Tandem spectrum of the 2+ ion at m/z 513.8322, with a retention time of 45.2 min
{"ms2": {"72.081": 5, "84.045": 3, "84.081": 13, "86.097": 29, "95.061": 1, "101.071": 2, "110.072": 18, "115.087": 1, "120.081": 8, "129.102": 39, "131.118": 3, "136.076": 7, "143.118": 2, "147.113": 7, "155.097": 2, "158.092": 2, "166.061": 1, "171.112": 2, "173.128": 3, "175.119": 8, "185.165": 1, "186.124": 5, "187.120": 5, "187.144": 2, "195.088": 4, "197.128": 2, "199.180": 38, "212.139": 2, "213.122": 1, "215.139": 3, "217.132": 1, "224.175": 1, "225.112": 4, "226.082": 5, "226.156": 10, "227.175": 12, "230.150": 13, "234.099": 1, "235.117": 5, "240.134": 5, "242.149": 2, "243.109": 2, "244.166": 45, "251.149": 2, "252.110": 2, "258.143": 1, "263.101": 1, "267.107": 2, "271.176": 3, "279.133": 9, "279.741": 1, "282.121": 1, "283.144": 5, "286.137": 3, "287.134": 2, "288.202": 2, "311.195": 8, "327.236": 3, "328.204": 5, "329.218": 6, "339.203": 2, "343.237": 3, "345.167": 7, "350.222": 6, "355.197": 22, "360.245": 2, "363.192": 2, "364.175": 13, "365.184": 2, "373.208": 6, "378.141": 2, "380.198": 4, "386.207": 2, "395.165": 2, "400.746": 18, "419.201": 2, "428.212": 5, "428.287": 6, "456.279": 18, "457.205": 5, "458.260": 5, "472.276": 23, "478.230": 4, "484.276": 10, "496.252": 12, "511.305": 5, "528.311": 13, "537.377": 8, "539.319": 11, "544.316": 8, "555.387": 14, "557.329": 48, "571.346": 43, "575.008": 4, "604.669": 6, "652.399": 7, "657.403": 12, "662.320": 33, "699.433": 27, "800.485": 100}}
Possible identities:
#1 IITKVVEPK, 99%
PTMs: none; Share of listed intensity explained: 57%; Cleavages seen: 7 of 8; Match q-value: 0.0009; Precursor neutral mass: 1025.650 Da; Stretches of unproven order: none
Labelled peaks: 147.11 [y1]; 244.17 [y2]; 373.21 [y3]; 472.28 [y4]; 571.35 [y5]; 699.43 [y6]; 350.22 [y6 2+]; 800.49 [y7]; 400.75 [y7 2+]; 227.18 [b2]; 555.39 [b5]; 129.10 [y1-H2O]; 226.16 [y2-H2O]; 355.20 [y3-H2O]; 537.38 [b5-H2O]; 199.18 [a2]; 187.14 [int. IT-CO]; 197.13 [int. IT-H2O]; 212.14 [int. TK-H2O]; 215.14 [int. IT]; 230.15 [int. TK]; 327.24 [int. KVV]; 329.22 [int. TKV]; 428.29 [int. TKVV]; 456.28 [int. KVVE]; 72.08 [imm V]; 84.05 [imm E-H2O]; 84.08 [imm K-NH3]; 86.10 [imm L/I]

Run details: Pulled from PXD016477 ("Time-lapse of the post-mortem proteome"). The sample was taken from Mus musculus. Dentaries cleaned, crushed, HCl-demineralised; pellet resuspended in ammonium bicarbonate/DTT/urea, trypsin digested; nano-LC C18 120 min gradient on Q Exactive, DDA top-10, label-free spectral counting. Conditions of this sample: strain: CBB6F1; material: mandible (dentary); genotype: wild type; treatment: post-mortem at 21 °C; time: 24 h post-mortem. Cleavage enzyme: trypsin. What were the spectra measured on? Q Exactive.